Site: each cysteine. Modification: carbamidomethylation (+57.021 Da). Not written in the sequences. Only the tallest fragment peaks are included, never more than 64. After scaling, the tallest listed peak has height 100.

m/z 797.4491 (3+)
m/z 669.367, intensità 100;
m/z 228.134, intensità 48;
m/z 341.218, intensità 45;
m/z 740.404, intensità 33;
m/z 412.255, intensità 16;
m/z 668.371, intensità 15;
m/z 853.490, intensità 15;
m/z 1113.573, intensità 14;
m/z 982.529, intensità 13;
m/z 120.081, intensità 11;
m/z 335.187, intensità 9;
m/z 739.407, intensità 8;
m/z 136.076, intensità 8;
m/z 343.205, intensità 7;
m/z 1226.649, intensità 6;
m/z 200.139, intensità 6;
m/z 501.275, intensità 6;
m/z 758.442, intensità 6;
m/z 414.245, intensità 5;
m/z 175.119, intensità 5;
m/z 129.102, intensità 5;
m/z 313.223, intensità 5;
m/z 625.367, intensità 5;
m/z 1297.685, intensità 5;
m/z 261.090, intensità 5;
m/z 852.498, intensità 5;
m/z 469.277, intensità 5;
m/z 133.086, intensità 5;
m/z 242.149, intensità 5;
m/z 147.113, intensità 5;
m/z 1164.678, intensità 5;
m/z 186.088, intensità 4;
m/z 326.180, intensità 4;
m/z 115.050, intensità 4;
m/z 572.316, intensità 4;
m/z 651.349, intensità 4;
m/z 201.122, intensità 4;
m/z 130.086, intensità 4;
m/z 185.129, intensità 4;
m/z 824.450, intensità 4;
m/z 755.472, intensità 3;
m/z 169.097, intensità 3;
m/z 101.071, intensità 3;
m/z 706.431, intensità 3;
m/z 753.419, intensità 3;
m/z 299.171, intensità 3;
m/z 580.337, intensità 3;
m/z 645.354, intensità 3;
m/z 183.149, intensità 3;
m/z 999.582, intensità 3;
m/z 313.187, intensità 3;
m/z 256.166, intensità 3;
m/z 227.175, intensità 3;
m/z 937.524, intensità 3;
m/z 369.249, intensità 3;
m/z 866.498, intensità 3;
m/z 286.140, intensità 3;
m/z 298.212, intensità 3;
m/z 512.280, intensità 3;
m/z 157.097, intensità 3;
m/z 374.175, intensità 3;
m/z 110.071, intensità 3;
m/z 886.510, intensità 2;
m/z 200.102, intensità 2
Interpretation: (carb)-ALLAGQAALLQALMELAPASAPAR
Match confidence: confident
Also possible: none close
Monoisotopic mass: 2389.3152 Da
Mass error: +4.3 ppm
Backbone bonds with an ion: 20 of 23
Protein: Protein HGH1 homolog (HGH1, Q9BTY7)
Protein positions: 56-79
Measured neutral mass: 2389.325 Da
Residues the ladder does not order: Q6-A7, L10-Q11, P22-A23
Fragment ions:
m/z 669.367, intensità 100 y7;
m/z 228.134, intensità 48 b2;
m/z 341.218, intensità 45 b3;
m/z 740.404, intensità 33 y8;
m/z 412.255, intensità 16 b4;
m/z 668.371, intensità 15 b7;
m/z 853.490, intensità 15 y9;
m/z 1113.573, intensità 14 y11;
m/z 982.529, intensità 13 y10;
m/z 120.081, intensità 11 ?;
m/z 335.187, intensità 9 y7²⁺;
m/z 739.407, intensità 8 b8;
m/z 136.076, intensità 8 ?;
m/z 343.205, intensità 7 y3;
m/z 1226.649, intensità 6 y12;
m/z 200.139, intensità 6 a2;
m/z 501.275, intensità 6 y5;
m/z 758.442, intensità 6 ?;
m/z 414.245, intensità 5 y4;
m/z 175.119, intensità 5 y1;
m/z 129.102, intensità 5 ?;
m/z 313.223, intensità 5 a3;
m/z 625.367, intensità 5 ?;
m/z 1297.685, intensità 5 y13;
m/z 261.090, intensità 5 ME internal;
m/z 852.498, intensità 5 b9;
m/z 469.277, intensità 5 b5;
m/z 133.086, intensità 5 ?;
m/z 242.149, intensità 5 LQ internal;
m/z 147.113, intensità 5 ?;
m/z 1164.678, intensità 5 b12;
m/z 186.088, intensità 4 GQ internal;
m/z 326.180, intensità 4 y3-NH3;
m/z 115.050, intensità 4 b1;
m/z 572.316, intensità 4 y6;
m/z 651.349, intensità 4 b7-NH3;
m/z 201.122, intensità 4 ?;
m/z 130.086, intensità 4 ?;
m/z 185.129, intensità 4 LA internal;
m/z 824.450, intensità 4 ?;
m/z 755.472, intensità 3 ?;
m/z 169.097, intensità 3 AP internal;
m/z 101.071, intensità 3 Imm-Q;
m/z 706.431, intensità 3 ?;
m/z 753.419, intensità 3 ?;
m/z 299.171, intensità 3 ?;
m/z 580.337, intensità 3 ?;
m/z 645.354, intensità 3 ?;
m/z 183.149, intensità 3 ?;
m/z 999.582, intensità 3 ?;
m/z 313.187, intensità 3 LQA internal;
m/z 256.166, intensità 3 AAL internal;
m/z 227.175, intensità 3 LL internal;
m/z 937.524, intensità 3 ?;
m/z 369.249, intensità 3 AALL internal;
m/z 866.498, intensità 3 ?;
m/z 286.140, intensità 3 ?;
m/z 298.212, intensità 3 LLA internal;
m/z 512.280, intensità 3 ?;
m/z 157.097, intensità 3 ?;
m/z 374.175, intensità 3 LME internal;
m/z 110.071, intensità 3 ?;
m/z 886.510, intensità 2 ?;
m/z 200.102, intensità 2 QA internal

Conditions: The biological material was derived from Homo sapiens. Experimental condition: material: cell line; strain: KURAMOCHI. The proteins underwent trypsin digestion. Fragmentation used: HCD.